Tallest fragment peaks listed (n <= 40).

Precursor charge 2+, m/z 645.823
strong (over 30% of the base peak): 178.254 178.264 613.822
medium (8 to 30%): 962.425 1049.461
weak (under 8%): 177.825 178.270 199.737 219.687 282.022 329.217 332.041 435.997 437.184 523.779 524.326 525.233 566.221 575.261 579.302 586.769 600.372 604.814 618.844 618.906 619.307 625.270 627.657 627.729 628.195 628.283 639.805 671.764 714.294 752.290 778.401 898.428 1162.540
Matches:
* KLSPLGEEM(ox)RD [very strong, 99%]
Chemical formula: C53H91N15O20S
Monoisotopic mass: 1289.6286 Da
Share of listed intensity explained: 34%
Cleavages seen: 7 of 10
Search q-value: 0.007
From protein: Apolipoprotein A-I (APOA1, P02647)
Location: 164-174
Species: Homo sapiens
Neutral mass: 1289.631 Da
Fragment assignments: 329.217 b3, 437.184 y3, 525.233 y9^2, 566.221 y4, 579.302 b10^2, 613.822 parent-64^2, 752.290 y6, 898.428 y8-64, 962.425 y8, 1049.461 y9, 1162.540 y10

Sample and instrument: The sample material stems from Homo sapiens. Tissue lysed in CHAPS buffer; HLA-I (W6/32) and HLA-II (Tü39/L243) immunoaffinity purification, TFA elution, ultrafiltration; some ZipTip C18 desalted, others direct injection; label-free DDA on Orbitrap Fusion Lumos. Enzyme field: none; sample not digested. Peptides were fragmented with CID and the spectra were recorded on Orbitrap Fusion Lumos.